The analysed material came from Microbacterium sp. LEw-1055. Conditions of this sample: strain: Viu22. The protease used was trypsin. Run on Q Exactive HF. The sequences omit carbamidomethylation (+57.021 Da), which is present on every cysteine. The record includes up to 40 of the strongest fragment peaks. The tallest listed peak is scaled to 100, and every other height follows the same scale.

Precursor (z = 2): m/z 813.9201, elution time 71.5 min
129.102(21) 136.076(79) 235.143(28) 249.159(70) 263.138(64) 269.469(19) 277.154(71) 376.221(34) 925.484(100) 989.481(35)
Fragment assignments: 989.481 y10, 277.154 b2 +YL, 376.221 b3 +V, 925.484 y10-CH4SO, 249.159 a2, 235.143 internal-VY-CO, 263.138 internal-VY, 136.076 immonium Y
Matches:
  YLVYVPAGAM[+15.9949]NGISR [tentative]